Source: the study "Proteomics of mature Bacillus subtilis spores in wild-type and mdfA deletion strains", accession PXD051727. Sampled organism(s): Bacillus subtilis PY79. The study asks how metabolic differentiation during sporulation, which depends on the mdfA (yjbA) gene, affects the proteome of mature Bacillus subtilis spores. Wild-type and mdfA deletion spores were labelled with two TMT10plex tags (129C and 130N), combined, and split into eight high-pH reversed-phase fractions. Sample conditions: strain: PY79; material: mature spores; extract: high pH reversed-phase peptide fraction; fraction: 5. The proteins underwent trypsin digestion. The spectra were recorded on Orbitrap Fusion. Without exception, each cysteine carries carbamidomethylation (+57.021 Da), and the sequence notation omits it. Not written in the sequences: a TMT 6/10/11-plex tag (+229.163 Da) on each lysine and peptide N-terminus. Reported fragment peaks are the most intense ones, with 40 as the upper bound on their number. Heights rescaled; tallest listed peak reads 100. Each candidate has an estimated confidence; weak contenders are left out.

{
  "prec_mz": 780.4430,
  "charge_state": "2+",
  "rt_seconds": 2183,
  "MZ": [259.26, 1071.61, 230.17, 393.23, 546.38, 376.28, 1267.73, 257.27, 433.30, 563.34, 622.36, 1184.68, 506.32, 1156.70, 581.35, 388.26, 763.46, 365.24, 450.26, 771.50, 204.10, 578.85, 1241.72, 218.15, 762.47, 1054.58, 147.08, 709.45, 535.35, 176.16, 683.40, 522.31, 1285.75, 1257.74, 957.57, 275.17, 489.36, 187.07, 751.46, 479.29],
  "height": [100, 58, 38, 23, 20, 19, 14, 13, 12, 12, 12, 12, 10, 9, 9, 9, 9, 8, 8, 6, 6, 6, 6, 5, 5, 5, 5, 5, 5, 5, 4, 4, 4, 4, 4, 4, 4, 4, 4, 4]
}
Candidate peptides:
1. RVSQVTGNLTAGQ (good)
Modifications: only the fixed ones
Chemical formula: C62[13C]4H115N20[15N]O22
Calculated monoisotopic mass: 1558.8630 Da
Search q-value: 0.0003
Protein's organism: Bacillus subtilis
Neutral mass: 1558.871 Da
Order not shown by the fragments: R1-G7, L9-T10
Peak identities: 147.08 -> y1; 187.07 -> y2-NH3; 204.10 -> y2; 230.17 -> intact tag; 479.29 -> b7++; 683.40 -> b4-NH3; 957.57 -> b7; 1054.58 -> b8-NH3; 1071.61 -> b8; 1257.74 -> a10; 1267.73 -> b10-H2O; 1285.75 -> b10